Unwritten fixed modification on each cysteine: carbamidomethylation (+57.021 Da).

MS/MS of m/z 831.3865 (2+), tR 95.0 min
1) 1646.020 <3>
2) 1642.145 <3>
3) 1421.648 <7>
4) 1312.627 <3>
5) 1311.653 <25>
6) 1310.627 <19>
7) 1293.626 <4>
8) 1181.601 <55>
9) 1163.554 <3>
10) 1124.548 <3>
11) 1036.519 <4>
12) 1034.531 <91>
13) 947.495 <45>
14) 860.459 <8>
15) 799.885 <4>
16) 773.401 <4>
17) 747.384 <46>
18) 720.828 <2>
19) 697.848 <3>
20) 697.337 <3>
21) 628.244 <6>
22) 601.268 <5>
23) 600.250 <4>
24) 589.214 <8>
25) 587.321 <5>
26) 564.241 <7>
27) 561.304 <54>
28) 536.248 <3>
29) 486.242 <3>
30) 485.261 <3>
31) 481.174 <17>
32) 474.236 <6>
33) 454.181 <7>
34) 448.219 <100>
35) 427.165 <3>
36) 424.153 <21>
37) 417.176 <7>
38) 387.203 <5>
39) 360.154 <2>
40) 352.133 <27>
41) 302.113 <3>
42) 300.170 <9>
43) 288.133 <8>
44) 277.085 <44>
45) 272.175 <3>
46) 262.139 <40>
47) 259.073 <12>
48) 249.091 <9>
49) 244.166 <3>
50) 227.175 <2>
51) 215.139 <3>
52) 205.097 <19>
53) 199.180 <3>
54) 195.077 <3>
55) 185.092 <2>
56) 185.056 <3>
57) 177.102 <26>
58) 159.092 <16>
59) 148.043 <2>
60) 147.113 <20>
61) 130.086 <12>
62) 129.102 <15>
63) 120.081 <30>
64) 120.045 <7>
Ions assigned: y1 +K = 147.113; y2 +D = 262.139; y3 +W = 448.219; y4 +I = 561.304; y5 +W = 747.384; y6 +L = 860.459; y7 +S = 947.495; y8 +S = 1034.531; y9 +F = 1181.601; b2 +GF = 205.097; b3 +M[Oxidation] = 352.133; b4 +E = 481.174; b5 +F = 628.244; y1-18 = 129.102; y1-17 = 130.086; y10-17 = 1293.626; y11-17(2+) = 720.828; b3-64 = 288.133; b4-64 = 417.176; b5-64 = 564.241; a2 = 177.102; a5 = 600.250; int(M[Oxidation]E-28) = 249.091; int(M[Oxidation]E-18) = 259.073; int(LW-28) = 272.175; int(M[Oxidation]E) = 277.085; int(LW) = 300.170; int(WD) = 302.113; int(SLW) = 387.203; int(FM[Oxidation]E) = 424.153; int(SSLW) = 474.236; imm F = 120.081; imm W = 159.092
Proposed sequence: GFM[Oxidation]EFSSLWIWDK
Confidence in the match: high, 99%
Precursor mass error: -0.7 ppm | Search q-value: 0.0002 | Species: Drosophila melanogaster | Neutral mass: 1660.758 Da | Order taken from the database: G1-F2

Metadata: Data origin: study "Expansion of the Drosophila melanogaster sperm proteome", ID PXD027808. Origin (species): Drosophila melanogaster. Sample details: strain: w1118; material: sperm from seminal vesicles; time: 7 days old; medium: cornmeal medium. Enzyme: trypsin. The instrument was Q Exactive.